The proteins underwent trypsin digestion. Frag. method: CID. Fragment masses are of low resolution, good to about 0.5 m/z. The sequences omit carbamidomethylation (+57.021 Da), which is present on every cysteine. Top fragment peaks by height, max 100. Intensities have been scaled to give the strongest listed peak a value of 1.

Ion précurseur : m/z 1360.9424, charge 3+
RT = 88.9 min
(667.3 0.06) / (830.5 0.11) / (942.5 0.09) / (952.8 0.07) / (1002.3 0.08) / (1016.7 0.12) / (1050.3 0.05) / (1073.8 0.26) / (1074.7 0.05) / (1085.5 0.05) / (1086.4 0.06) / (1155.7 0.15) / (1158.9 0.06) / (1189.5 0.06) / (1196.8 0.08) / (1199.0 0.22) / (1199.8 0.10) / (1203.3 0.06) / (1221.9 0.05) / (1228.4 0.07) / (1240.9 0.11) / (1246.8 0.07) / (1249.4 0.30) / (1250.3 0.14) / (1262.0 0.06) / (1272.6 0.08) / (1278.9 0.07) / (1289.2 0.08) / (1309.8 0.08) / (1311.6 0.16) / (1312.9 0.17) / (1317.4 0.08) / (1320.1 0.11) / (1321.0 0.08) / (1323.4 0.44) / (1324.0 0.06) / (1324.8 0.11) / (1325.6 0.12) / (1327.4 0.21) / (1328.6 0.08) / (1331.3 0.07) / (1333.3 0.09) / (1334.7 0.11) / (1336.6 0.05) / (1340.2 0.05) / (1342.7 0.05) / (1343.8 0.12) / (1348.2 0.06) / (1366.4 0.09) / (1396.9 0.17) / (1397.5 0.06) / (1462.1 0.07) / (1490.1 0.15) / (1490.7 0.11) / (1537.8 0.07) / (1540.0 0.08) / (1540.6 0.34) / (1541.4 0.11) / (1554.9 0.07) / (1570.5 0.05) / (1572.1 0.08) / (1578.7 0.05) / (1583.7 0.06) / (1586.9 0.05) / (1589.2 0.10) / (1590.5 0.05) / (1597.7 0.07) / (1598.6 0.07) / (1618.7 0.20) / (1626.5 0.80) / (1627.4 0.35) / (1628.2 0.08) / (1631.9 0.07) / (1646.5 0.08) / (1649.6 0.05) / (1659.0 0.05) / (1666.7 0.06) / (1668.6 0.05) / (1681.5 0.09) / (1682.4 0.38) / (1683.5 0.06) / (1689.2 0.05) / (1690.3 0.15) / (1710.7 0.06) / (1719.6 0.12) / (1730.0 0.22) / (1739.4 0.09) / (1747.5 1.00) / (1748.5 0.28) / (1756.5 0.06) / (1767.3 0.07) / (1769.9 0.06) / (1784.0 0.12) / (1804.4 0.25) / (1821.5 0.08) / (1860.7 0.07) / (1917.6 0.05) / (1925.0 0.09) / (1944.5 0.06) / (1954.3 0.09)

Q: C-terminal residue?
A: Arginine (R).

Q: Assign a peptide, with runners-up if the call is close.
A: MTELLNQGDTGEFFTSYDEVHESFDDMGLQENLLR
Confidence: high

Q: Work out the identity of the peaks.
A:
1747.5 → y30(2+)
1626.5 → y28(2+)
1323.4 → y22(2+)
1540.6 → y26(2+)
1249.4 → y21(2+)
1073.8 → y9 or y18(2+)
1199.0 → y20(2+) or b21-H2O(2+)
1396.9 → y23(2+)
1490.1 → y25(2+)
1155.7 → y19(2+)
1690.3 → y29(2+)
1016.7 → y17(2+) or b18-H2O(2+)
1784.0 → b31(2+)
1719.6 → b30(2+)
830.5 → b7
1954.3 → b34(2+)
1925.0 → y33(2+)
942.5 → y8
1002.3 → b9
1272.6 → b22(2+) or b12-NH3
1597.7 → y27(2+)
1537.8 → y13
1583.7 → b14
1085.5 → b10-H2O

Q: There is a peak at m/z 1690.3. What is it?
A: The ion y29(2+) accounts for m/z 1690.3: the last 29 residues (QGDTGEFFTSYDEVHESFDDMGLQENLLR), charge 2+.

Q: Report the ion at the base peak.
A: m/z 1747.5 is y30(2+): the last 30 residues (NQGDTGEFFTSYDEVHESFDDMGLQENLLR), charge 2+.

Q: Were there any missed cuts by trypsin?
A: None.

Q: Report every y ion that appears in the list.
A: y8, y13, y19, y21, y22, y23, y25, y26, y27, y28, y29, y30 and y33.